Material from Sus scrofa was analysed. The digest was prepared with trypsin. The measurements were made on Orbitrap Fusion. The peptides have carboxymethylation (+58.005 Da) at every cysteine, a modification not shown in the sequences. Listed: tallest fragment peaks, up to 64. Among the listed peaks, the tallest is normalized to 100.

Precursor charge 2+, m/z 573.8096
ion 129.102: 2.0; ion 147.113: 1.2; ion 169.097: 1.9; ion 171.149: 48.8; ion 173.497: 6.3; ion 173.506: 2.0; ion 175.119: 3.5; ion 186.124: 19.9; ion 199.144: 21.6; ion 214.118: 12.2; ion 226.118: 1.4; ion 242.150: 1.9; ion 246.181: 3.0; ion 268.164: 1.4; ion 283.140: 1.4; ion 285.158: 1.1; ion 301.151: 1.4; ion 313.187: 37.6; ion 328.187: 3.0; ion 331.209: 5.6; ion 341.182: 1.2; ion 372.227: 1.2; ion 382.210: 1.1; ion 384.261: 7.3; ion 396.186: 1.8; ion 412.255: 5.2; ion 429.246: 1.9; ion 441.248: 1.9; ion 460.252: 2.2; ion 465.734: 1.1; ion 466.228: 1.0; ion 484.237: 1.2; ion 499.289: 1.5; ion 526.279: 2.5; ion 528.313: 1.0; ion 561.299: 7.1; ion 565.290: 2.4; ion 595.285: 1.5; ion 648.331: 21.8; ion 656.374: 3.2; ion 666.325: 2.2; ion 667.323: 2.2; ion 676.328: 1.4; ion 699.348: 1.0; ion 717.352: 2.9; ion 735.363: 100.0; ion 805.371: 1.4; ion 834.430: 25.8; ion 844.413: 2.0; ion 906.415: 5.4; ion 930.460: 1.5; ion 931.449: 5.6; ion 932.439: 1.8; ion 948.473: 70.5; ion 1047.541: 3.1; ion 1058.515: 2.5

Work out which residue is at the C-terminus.
That is arginine (R).

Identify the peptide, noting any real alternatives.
{"VVNVSSTEGVR": "99%"}

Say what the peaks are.
a2 at 171.149, y1 at 175.119, VN-CO internal at 186.124, b2 at 199.144, VN internal at 214.118, NVS-H2O internal at 283.140, NVS internal at 301.151, b3 at 313.187, y3 at 331.209, a4 at 384.261, b4 at 412.255, y4 at 460.252, y9-H2O²⁺ at 465.734, y9-NH3²⁺ at 466.228, b5 at 499.289, y5 at 561.299, y6 at 648.331, y7-H2O at 717.352, y7 at 735.363, y8 at 834.430, y9-H2O at 930.460, y9-NH3 at 931.449, y9 at 948.473, y10 at 1047.541

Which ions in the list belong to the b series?
b2, b3, b4 and b5.

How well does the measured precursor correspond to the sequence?
The mass error is +0.5 ppm, as the calculated m/z is 573.8093.

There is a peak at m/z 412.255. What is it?
The signal at m/z 412.255 corresponds to b4, namely the first 4 residues (VVNV), charge 1+.

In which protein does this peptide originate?
Carbonyl reductase [NADPH] 1 (CBR1, Q28960), residues 135 to 145 (other genes whose proteins hold it: 34).